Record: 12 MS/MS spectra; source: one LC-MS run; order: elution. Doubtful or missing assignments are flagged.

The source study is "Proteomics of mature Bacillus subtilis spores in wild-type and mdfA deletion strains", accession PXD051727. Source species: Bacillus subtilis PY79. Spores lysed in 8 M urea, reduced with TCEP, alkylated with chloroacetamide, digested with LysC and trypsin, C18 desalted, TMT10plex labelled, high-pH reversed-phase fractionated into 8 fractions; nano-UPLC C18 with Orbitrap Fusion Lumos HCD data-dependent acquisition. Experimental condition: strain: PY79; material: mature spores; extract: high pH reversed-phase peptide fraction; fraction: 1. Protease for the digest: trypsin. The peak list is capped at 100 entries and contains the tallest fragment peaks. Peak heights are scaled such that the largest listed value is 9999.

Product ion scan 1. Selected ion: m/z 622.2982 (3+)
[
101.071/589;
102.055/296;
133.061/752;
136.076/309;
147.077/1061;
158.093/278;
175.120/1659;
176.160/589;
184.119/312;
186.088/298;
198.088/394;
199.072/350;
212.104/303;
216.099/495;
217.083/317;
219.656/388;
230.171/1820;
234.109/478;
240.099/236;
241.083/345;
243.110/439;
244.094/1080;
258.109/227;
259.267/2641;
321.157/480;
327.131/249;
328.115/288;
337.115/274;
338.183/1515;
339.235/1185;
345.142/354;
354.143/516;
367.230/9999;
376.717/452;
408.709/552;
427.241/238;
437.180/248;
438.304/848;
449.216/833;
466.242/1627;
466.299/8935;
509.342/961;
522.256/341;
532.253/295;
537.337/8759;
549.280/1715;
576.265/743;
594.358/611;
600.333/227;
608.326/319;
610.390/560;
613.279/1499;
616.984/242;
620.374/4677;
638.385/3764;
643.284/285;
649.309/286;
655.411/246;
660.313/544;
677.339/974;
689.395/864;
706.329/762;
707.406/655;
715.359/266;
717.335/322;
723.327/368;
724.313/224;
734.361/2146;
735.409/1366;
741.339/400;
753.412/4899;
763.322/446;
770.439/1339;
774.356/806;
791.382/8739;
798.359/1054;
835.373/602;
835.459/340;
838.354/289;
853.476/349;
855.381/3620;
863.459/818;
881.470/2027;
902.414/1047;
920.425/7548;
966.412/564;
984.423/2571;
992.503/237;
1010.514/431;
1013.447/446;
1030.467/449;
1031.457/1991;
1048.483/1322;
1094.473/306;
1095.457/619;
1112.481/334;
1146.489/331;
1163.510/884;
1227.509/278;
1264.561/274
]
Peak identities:
101.071	imm(Q)
102.055	imm(E)
136.076	imm(Y)
158.093	y1-NH3+
175.120	y1+
184.119	b1++
186.088	int(GQ)
199.072	int(TN[+0.9840]-H2O)
216.099	int(N[+0.9840]Q-CO)
217.083	int(TN[+0.9840])
230.171	intact tag
240.099	int(QE-H2O)
243.110	int(GGQ)
244.094	int(N[+0.9840]Q)
258.109	int(QE)
321.157	y2-NH3+
327.131	int(TN[+0.9840]Q-H2O)
338.183	y2+
339.235	a1+
345.142	int(TN[+0.9840]Q)
367.230	b1+
438.304	a2+
449.216	y3-NH3+
466.242	y3+
466.299	b2+
509.342	a3+
537.337	b3+
549.280	y4-CH4SO+
610.390	a4+
613.279	y4+
620.374	b4-H2O+
638.385	b4+
677.339	y5-CH4SO+
724.313	y5-NH3+
734.361	y6-CH4SO+
741.339	y5+
753.412	b5+
791.382	y7-CH4SO+
798.359	y6+
838.354	y7-NH3+
853.476	a6+
855.381	y7+
863.459	b6-H2O+
881.470	b6+
920.425	y8-CH4SO+
966.412	y8-H2O+
984.423	y8+
992.503	b7-H2O+
1010.514	b7+
1048.483	y9-CH4SO+
1094.473	y9-H2O+
1095.457	y9-NH3+
1112.481	y9+
1163.510	y10-CH4SO+
1227.509	y10+
1264.561	y11-CH4SO+
Peptide: [+229.1629]-HVATN[+0.9840]QEGGQM[+15.9949]QYR (high)
PTMs: a TMT 6/10/11-plex tag on the N-terminus, deamidation on N5 and oxidation on M11
Elemental formula: C74[13C]4H122N23[15N]O27S
Theoretical neutral mass: 1863.8737 Da
Precursor error: -0.5 ppm
From protein: Catalase X (katX, P94377)
Residues: 394-407
Taxon: Bacillus subtilis

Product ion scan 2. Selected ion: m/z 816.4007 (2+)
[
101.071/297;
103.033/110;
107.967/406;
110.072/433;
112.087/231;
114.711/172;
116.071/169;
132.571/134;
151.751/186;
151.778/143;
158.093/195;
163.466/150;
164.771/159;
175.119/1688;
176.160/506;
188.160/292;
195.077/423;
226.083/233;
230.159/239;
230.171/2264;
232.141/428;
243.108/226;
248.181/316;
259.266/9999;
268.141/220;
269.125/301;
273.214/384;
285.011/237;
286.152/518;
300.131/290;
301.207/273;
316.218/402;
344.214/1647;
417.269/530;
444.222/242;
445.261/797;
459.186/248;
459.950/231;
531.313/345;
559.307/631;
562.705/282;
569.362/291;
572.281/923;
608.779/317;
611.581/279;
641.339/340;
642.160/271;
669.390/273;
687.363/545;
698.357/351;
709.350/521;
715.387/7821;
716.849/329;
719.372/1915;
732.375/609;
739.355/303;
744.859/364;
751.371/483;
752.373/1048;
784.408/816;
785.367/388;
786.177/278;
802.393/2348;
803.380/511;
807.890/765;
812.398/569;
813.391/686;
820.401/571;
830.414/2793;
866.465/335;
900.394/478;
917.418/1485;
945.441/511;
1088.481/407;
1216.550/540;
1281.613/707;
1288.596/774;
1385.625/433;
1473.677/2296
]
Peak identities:
101.071	imm(Q)
112.087	imm(R-NH3)
158.093	y1-NH3+
175.119	y1+
230.171	intact tag
243.108	int(NQ)
286.152	y2-NH3+
300.131	int(GNQ)
316.218	a1+
344.214	b1+
417.269	a2+
445.261	b2+
459.186	int(TNQD)
531.313	a3+
559.307	b3+
641.339	y5-NH3+
687.363	b4+
698.357	y6-NH3+
715.387	y6+
785.367	b5-NH3+
802.393	b5+
807.890	precursor-NH3++
813.391	y7-NH3+
830.414	y7+
900.394	b6-NH3+
917.418	b6+
945.441	y8+
1088.481	b8+
1216.550	b9+
1288.596	y11+
Peptide: [+229.1629]-NTNQDN[+0.9840]GNQLQR (high)
PTMs: a TMT 6/10/11-plex tag on the N-terminus and deamidation on N6
Elemental formula: C61[13C]4H107N22[15N]O26
Theoretical neutral mass: 1630.7862 Da
Precursor error: +0.4 ppm
From protein: Amino-acid permease RocE (rocE, P39137)
Residues: 2-13
Taxon: Bacillus subtilis

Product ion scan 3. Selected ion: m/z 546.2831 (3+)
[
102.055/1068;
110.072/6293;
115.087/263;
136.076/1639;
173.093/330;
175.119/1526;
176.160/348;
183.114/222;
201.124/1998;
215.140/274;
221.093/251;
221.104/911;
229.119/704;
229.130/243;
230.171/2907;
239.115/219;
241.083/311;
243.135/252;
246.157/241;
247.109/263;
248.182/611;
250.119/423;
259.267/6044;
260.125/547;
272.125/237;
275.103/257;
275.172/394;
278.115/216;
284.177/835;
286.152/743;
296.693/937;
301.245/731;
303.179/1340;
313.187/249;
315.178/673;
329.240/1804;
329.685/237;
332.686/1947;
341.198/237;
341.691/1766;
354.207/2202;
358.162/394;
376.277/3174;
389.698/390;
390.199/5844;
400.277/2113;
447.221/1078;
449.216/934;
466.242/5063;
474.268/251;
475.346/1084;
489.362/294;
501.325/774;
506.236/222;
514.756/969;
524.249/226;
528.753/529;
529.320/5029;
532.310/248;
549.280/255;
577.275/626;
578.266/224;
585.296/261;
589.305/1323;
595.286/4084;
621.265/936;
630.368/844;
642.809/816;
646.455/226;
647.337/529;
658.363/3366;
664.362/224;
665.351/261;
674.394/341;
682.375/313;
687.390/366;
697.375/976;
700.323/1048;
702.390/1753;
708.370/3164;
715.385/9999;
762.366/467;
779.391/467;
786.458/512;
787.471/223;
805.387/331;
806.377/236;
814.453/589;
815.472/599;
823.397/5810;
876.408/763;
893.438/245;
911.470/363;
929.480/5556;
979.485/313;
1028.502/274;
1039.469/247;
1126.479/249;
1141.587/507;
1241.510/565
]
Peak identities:
102.055	imm(E)
136.076	imm(Y)
175.119	y1+
201.124	int(DL-CO)
215.140	int(LE-CO)
221.093	int(YG)
229.119	int(DL)
229.130	y2-NH3+
230.171	intact tag
243.135	int(LE)
246.157	y2+
272.125	int(GVD)
286.152	y3-NH3+
301.245	a1+
303.179	y3+
329.240	b1+
358.162	int(DLE)
400.277	b2+
449.216	y4-NH3+
466.242	y4+
501.325	a3+
529.320	b3+
577.275	y5-H2O+
595.286	y5+
630.368	a4+
658.363	b4+
687.390	a5+
697.375	b5-H2O+
708.370	y6+
715.385	b5+
786.458	a6+
805.387	y7-H2O+
806.377	y7-NH3+
814.453	b6+
823.397	y7+
911.470	b7-H2O+
929.480	b7+
979.485	y9+
Peptide: [+229.1629]-VAEEGVDLEYGAR (high)
PTMs: a TMT 6/10/11-plex tag on the N-terminus
Elemental formula: C68[13C]4H114N17[15N]O25
Theoretical neutral mass: 1635.8307 Da
Precursor error: -2.0 ppm
From protein: Negative regulator of genetic competence ClpC/MecB (clpC, P37571)
Residues: 751-763
Taxon: Bacillus subtilis

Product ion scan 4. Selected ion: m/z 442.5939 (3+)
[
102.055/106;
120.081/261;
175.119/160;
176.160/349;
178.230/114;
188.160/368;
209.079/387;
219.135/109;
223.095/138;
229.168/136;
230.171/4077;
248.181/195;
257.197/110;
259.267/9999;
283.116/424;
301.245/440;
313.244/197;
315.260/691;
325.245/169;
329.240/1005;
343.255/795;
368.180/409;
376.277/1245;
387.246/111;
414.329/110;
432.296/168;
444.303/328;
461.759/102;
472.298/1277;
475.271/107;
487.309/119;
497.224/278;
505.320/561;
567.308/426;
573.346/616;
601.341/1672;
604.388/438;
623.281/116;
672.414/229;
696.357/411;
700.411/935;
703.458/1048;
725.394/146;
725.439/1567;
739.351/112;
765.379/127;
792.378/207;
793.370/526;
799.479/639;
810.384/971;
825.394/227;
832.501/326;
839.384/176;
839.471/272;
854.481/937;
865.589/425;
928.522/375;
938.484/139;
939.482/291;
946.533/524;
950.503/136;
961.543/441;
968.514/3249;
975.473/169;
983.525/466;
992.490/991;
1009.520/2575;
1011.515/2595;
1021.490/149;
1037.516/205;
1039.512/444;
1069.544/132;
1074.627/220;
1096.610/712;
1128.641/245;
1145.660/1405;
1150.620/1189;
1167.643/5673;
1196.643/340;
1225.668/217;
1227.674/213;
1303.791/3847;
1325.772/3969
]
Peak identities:
102.055	imm(E)
230.171	intact tag
315.260	a1+
343.255	b1+
376.277	y1+
444.303	a2+
472.298	b2+
573.346	a3+
601.341	b3+
672.414	a4+
700.411	b4+
725.439	y4+
799.479	b5+
854.481	y5+
950.503	b6+
983.525	y6+
1325.772	precursor+
Peptide: [+229.1629]-IEEVVEK[+229.1629], carrying a sodium ion in place of a proton (+21.982 Da) at an undetermined site (fairly high)
From protein: ATP synthase subunit beta (atpD, P37809)
Residues: 459-465
Taxon: Bacillus subtilis

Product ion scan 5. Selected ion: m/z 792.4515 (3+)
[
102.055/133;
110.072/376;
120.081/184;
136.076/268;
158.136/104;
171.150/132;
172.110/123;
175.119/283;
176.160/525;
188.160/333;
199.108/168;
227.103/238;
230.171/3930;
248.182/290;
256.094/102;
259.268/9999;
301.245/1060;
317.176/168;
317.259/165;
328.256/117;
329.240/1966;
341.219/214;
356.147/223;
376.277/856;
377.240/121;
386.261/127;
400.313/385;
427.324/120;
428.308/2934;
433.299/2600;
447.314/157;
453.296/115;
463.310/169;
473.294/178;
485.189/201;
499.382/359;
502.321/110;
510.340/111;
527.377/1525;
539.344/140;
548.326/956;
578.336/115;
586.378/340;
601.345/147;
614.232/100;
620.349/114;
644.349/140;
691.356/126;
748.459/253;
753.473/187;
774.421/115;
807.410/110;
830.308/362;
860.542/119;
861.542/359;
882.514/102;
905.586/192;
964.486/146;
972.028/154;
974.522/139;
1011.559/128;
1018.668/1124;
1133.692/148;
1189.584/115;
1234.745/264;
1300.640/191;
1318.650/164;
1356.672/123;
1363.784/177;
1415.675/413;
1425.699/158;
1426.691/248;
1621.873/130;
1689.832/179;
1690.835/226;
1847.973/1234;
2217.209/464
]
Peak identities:
102.055	imm(E)
199.108	int(PE-CO)
227.103	int(PE)
230.171	intact tag
301.245	a1+
329.240	b1+
356.147	int(PEE)
376.277	y1+
400.313	a2+
428.308	b2+
433.299	y2+
453.296	y4++
473.294	int(K[+229.1629]N[+0.9840])
485.189	int(PEEE)
499.382	a3+
527.377	b3+
548.326	y3+
586.378	int(DIK[+229.1629])
614.232	int(PEEEE)
753.473	b5+
882.514	b6+
905.586	y4+
1011.559	b7+
1018.668	y5+
1133.692	y6+
1234.745	y7+
1356.672	b10+
1363.784	y8+
1621.873	y10+
1847.973	y12+
Peptide: [+229.1629]-VVVPEEEETDIK[+229.1629]N[+0.9840]GK[+229.1629] isolated at M+1 (fairly high)
PTMs: a TMT 6/10/11-plex tag on the N-terminus, a TMT 6/10/11-plex tag on K12, deamidation on N13 and a TMT 6/10/11-plex tag on K15
Elemental formula: C96[13C]12H179N20[15N]3O35
Theoretical neutral mass: 2373.3248 Da
From protein: Transcription termination/antitermination protein NusG (nusG, Q06795)
Residues: 38-52
Taxon: Bacillus subtilis

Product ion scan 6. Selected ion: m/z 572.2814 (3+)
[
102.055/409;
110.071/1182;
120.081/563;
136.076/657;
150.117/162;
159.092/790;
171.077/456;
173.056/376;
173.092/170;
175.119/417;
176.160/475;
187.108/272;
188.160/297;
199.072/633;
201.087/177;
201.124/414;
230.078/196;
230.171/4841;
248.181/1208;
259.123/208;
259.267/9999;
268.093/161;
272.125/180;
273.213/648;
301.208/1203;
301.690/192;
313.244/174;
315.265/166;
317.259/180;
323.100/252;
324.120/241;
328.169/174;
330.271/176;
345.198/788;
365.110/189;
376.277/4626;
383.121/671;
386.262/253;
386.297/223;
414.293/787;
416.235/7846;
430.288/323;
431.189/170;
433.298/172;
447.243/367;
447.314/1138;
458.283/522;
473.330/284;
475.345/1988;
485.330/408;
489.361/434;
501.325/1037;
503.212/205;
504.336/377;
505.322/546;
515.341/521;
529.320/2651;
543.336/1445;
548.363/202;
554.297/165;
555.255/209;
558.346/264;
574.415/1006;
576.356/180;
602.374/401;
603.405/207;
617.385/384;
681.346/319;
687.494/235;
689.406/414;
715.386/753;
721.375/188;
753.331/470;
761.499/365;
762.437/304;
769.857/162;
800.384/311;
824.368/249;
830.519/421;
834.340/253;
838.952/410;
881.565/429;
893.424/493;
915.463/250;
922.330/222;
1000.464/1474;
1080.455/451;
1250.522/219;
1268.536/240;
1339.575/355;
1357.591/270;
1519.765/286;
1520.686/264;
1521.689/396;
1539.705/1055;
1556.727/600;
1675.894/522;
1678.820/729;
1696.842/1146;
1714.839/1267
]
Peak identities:
102.055	imm(E)
159.092	imm(W)
230.171	intact tag
273.213	a1+
301.208	b1+
376.277	y1+
386.297	a2+
414.293	b2+
430.288	y2-NH3+
447.314	y2+
515.341	a3+
543.336	b3+
558.346	y3-H2O+
576.356	y3+
715.386	b5+
762.437	y4+
1000.464	y6+
1250.522	b9-H2O+
1268.536	b9+
1339.575	b10+
1714.839	precursor+
Peptide: [+229.1629]-ALEGDAEWEAK[+229.1629] and a calcium ion in place of two protons (+37.947 Da), position not fixed by the fragments (fairly high)
From protein: Elongation factor Tu (tuf, P33166)
Residues: 179-189
Taxon: Bacillus subtilis

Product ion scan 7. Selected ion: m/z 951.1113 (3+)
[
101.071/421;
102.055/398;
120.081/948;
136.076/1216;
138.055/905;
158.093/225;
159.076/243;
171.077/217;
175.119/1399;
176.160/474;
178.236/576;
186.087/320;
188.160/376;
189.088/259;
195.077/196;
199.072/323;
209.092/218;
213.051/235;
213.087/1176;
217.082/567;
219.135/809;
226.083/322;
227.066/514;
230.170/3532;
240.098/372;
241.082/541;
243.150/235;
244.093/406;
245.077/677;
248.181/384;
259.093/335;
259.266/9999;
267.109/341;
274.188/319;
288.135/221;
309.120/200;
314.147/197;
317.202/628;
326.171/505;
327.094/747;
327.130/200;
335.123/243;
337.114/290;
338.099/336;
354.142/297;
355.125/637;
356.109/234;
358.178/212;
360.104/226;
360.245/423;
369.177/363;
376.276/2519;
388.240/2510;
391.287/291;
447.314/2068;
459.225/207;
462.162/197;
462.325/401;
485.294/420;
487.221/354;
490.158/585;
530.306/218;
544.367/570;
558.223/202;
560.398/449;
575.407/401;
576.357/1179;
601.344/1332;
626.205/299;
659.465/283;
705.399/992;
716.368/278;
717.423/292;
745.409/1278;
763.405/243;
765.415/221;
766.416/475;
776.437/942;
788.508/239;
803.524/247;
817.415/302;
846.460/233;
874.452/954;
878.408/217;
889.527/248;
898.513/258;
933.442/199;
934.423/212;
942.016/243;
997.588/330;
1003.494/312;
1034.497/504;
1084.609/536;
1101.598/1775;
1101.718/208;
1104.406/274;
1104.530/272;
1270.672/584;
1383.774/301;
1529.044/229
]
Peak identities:
102.055	imm(E)
136.076	imm(Y)
230.170	intact tag
317.202	b1+
326.171	int(PDL)
358.178	int(PPY)
360.104	int(DED)
360.245	a2+
376.276	y1+
388.240	b2+
447.314	y2+
485.294	b3+
487.221	int(PPYE)
576.357	y3+
705.399	y4+
745.409	b5+
776.437	y5+
846.460	a6+
874.452	b6+
889.527	y6+
1003.494	b7+
1101.598	y8+
Peptide: [+229.1629]-SAPPYEEEDEDEEPDLAEEAK[+229.1629] isolated at M+1 (high)
PTMs: a TMT 6/10/11-plex tag on the N-terminus and a TMT 6/10/11-plex tag on K21
Elemental formula: C116[13C]8H186N24[15N]2O50
Theoretical neutral mass: 2849.3020 Da
From protein: Uncharacterized protein YtxO (ytxO, P46916)
Residues: 99-119
Taxon: Bacillus subtilis

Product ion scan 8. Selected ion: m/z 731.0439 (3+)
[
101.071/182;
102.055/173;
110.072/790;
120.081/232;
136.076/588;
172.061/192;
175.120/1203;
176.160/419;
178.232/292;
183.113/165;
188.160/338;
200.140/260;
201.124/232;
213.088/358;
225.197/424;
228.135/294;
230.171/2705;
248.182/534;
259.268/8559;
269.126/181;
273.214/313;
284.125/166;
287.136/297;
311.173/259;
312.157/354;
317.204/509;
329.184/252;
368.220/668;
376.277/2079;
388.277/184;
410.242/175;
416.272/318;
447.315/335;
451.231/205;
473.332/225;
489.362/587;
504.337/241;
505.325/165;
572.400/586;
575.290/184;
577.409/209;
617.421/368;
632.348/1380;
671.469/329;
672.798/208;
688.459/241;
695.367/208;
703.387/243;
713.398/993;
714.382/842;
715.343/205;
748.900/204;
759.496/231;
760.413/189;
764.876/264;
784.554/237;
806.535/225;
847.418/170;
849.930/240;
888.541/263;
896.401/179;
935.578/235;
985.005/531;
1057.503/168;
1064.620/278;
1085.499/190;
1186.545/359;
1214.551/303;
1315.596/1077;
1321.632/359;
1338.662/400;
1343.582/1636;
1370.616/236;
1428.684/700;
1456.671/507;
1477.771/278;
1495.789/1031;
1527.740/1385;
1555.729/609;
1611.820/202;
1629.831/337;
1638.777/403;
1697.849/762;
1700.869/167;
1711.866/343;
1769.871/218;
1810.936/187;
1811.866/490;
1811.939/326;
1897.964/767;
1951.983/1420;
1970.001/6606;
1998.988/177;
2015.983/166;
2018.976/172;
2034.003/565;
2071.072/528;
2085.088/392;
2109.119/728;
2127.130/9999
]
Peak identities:
101.071	imm(Q)
102.055	imm(E)
230.171	intact tag
317.204	b1+
376.277	y1+
388.277	a2+
416.272	b2+
489.362	y2+
572.400	y3-CH4SO+
632.348	b4+
671.469	y4-CH4SO+
760.413	b5+
784.554	y5-CH4SO+
1057.503	a8+
1085.499	b8+
1186.545	a9+
1214.551	b9+
1315.596	a10+
1343.582	b10+
1456.671	b11+
1495.789	y11-CH4SO+
1527.740	a12+
1555.729	b12+
1638.777	b13-CH4SO+
1711.866	y13-CH4SO+
1810.936	y14-CH4SO+
1811.939	y14-CH4SO+ isotope
Peptide: [+229.1629]-SVTDQSSEEEIVM[+15.9949]IK[+229.1629] + a sodium ion in place of a proton (+21.982 Da) (site open) (low)

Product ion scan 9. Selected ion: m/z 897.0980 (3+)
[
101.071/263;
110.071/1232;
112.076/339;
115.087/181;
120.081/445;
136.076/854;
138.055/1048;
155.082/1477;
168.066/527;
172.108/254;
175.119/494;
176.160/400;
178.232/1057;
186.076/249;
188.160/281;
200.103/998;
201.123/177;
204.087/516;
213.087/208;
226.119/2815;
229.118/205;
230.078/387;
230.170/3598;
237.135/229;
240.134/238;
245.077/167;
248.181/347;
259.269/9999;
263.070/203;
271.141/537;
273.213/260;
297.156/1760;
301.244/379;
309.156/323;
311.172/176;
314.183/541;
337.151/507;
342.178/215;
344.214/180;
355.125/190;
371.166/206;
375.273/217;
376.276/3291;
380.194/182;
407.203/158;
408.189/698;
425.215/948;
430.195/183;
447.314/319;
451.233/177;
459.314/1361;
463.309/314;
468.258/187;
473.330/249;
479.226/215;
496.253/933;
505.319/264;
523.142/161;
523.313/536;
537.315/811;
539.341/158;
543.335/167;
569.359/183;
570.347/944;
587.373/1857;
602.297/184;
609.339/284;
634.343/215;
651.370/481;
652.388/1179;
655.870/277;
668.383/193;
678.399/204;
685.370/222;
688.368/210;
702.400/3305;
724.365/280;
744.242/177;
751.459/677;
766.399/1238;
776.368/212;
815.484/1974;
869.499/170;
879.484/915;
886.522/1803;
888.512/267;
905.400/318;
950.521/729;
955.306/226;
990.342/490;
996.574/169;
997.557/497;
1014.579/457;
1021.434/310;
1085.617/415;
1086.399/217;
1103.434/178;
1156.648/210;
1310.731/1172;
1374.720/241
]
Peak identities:
110.071	imm(H)
120.081	imm(F)
230.170	intact tag
344.214	b1+
376.276	y1+
505.319	y2+
602.297	b3+
652.388	y3+
751.459	y4+
776.368	b5+
888.512	y5+
905.400	b6+
Peptide: [+229.1629]-NEESSENGFDM[+15.9949]VDVHVFEK[+229.1629] isolated at M+3 (fairly high); alternatively [+229.1629]-NEESSEN[+0.9840]GFDM[+15.9949]VDVHVFEK[+229.1629] isolated at M+2 (very low)
PTMs: a TMT 6/10/11-plex tag on the N-terminus, oxidation on M11 and a TMT 6/10/11-plex tag on K19
Elemental formula: C110[13C]8H178N26[15N]2O41S
Theoretical neutral mass: 2685.2634 Da
From protein: Surfactin synthase subunit 3 (srfAC, Q08787)
Residues: 365-383
Taxon: Bacillus subtilis

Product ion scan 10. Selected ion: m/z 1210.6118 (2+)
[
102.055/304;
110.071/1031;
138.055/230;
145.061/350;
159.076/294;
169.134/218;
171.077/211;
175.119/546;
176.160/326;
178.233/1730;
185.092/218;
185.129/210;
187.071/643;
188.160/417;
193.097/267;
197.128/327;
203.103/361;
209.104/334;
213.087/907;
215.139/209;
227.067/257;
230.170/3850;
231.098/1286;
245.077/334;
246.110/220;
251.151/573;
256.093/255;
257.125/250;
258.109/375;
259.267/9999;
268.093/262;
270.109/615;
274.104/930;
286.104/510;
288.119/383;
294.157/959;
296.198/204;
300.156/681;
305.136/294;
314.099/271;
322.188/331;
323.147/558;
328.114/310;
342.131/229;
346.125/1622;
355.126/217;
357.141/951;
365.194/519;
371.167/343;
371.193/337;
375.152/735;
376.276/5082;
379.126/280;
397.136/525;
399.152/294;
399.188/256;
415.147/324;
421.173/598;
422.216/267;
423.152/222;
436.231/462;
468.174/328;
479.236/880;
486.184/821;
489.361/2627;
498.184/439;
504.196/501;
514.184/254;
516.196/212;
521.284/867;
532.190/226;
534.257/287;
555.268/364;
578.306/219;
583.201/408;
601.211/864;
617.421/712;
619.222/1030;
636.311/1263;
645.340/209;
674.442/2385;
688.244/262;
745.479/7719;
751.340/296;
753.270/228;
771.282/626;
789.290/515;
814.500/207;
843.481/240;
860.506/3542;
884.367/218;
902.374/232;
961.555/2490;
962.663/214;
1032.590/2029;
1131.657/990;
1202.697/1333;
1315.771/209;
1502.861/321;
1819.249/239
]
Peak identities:
102.055	imm(E)
145.061	b2+
230.170	intact tag
246.110	a3+
256.093	b3-H2O+
257.125	int(AGQ)
270.109	int(GET-H2O)
274.104	b3+
288.119	int(GET)
300.156	int(IAD)
328.114	int(TED-H2O)
346.125	int(TED)
357.141	b4-H2O+
371.167	int(NAGQ)
371.193	int(ADIA)
375.152	b4+
376.276	y1+
486.184	b5-H2O+
489.361	y2+
504.196	b5+
601.211	b6-H2O+
617.421	y3+
619.222	b6+
674.442	y4+
688.244	b7-H2O+
745.479	y5+
789.290	b8-H2O+
902.374	b9-H2O+
Peptide: SGETEDSTIADIAVATNAGQIK[+229.1629] (fairly high)
PTMs: a TMT 6/10/11-plex tag on K22
Elemental formula: C98[13C]4H171N26[15N]O40
Theoretical neutral mass: 2419.2281 Da
Precursor error: -7.9 ppm
From protein: Enolase (eno, P37869)
Residues: 369-390
Taxon: Bacillus subtilis

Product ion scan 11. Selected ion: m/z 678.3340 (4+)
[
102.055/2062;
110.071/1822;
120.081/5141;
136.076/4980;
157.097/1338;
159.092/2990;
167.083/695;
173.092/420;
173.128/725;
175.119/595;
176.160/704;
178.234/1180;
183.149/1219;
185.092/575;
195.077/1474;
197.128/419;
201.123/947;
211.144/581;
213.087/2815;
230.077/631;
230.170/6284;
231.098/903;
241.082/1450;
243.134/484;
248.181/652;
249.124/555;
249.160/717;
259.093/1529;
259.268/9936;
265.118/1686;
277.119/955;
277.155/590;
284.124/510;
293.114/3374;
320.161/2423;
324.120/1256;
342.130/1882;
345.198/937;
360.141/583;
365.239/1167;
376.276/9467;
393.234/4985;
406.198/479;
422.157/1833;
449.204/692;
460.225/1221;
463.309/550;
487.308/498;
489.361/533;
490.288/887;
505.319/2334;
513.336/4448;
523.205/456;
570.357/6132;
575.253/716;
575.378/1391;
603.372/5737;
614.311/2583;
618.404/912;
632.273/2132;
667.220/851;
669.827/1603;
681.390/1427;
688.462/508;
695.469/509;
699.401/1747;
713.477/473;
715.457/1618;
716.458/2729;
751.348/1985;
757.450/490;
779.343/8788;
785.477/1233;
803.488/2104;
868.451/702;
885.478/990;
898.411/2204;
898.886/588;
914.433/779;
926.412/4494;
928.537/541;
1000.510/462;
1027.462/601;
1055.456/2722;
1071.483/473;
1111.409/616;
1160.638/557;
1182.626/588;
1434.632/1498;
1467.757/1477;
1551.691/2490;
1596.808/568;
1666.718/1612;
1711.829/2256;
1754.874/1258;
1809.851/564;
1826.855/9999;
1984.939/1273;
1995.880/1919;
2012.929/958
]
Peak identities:
102.055	imm(E)
110.071	imm(H)
136.076	imm(Y)
159.092	imm(W)
230.170	intact tag
365.239	a1+
376.276	y1+
393.234	b1+
490.288	b2+
513.336	y2+
570.357	y3+
575.378	a3+
603.372	b3+
681.390	y4-H2O+
688.462	a4+
699.401	y4+
716.458	b4+
785.477	b5-H2O+
803.488	b5+
868.451	y5-NH3+
885.478	y5+
1000.510	y6+
1182.626	b8+
1467.757	b11+
1596.808	b12+
Peptide: [+229.1629]-YPIISIEDGLDENDWEGHK[+229.1629] with a sodium ion in place of a proton (+21.982 Da); the site is not settled (fairly high)
From protein: Enolase (eno, P37869)
Residues: 281-299
Taxon: Bacillus subtilis

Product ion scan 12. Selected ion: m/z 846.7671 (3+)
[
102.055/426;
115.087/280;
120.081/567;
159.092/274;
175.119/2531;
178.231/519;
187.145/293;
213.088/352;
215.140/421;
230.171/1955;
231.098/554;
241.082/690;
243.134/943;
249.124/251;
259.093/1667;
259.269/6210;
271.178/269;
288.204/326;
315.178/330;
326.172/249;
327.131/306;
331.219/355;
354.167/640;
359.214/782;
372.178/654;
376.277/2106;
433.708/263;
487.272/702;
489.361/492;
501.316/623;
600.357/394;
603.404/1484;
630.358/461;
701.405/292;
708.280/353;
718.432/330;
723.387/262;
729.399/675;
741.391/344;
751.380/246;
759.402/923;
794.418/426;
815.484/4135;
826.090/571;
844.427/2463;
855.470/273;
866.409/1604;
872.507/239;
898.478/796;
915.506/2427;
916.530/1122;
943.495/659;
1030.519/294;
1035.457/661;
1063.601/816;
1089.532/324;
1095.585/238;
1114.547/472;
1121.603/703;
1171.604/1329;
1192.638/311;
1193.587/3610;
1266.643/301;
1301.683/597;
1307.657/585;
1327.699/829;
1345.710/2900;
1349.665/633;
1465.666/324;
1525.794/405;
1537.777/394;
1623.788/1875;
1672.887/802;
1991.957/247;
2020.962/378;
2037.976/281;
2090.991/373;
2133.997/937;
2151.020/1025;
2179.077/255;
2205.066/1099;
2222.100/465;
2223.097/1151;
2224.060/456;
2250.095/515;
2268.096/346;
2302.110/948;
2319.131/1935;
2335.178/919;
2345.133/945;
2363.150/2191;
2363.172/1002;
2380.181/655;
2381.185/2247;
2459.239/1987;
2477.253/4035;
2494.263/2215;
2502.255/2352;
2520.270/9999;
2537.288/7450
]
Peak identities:
102.055	imm(E)
175.119	y1+
230.171	intact tag
271.178	y2-NH3+
288.204	y2+
331.219	a1+
359.214	b1+
487.272	b2+
501.316	y4+
600.357	b3+
630.358	y5+
701.405	a4+
729.399	b4+
741.391	y6-H2O+
759.402	y6+
866.409	b5+
898.478	y7-NH3+
915.506	y7+
1114.547	y9-NH3+
1193.587	b8+
1327.699	y11-H2O+
1345.710	y11+
1623.788	b12+
1672.887	y14+
2020.962	b15-NH3+
2037.976	b15+
Peptide: [+229.1629]-EQLEDVLDTLTDREENVLR with a sodium ion in place of a proton (+21.982 Da) (unlocalised) (fairly high)
From protein: RNA polymerase sigma factor SigA (sigA, P06224)
Residues: 301-319
Taxon: Bacillus subtilis